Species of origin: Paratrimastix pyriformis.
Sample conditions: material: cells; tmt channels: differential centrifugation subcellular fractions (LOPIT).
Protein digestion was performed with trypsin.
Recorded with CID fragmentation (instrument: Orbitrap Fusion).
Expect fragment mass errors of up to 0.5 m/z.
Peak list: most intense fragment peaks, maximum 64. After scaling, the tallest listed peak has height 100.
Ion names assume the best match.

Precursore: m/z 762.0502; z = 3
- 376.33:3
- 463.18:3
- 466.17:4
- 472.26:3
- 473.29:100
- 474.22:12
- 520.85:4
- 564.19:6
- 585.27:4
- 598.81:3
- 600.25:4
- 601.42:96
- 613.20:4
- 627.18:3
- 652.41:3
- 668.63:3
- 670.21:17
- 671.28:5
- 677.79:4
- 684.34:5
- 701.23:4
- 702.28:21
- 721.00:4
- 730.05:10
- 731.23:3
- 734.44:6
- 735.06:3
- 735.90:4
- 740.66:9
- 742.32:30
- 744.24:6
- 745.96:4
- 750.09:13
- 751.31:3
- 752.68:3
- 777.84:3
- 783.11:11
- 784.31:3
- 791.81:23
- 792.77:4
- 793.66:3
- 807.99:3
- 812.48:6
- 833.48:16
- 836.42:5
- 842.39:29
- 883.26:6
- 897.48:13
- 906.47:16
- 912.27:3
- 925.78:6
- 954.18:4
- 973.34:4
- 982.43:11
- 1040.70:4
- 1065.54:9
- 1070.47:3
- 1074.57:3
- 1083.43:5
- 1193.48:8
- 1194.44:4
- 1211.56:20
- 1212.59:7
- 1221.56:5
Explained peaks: y1 at 376.33 | y2 at 473.29 | y3 at 601.42 | y4 at 702.28 | b7 at 973.34 | b8 at 1074.57 | b9 at 1221.56 | b11²⁺ at 742.32 | b12²⁺ at 791.81 | b14²⁺ at 906.47 | b12-H2O²⁺ at 783.11 | b14-H2O²⁺ at 897.48 | b13-H2O²⁺ or y12-H2O²⁺ at 833.48 | y12²⁺ or b13²⁺ at 842.39
Best hit: (tmt)-SQGVPC(cam)DTFDM(ox)VTQPK(tmt), probability 99%
Mods: a TMT 6/10/11-plex tag on the N-terminus, carbamidomethylation on C6, oxidation on M11 and a TMT 6/10/11-plex tag on K16
Molecular formula: C92[13C]8H160N22[15N]2O32S2
Precursor error: +0.3 ppm
Share of listed intensity explained: 57%
Backbone bonds with an ion: 8 of 15
Order not fixed by the main ion series: S1-D7, D10-M11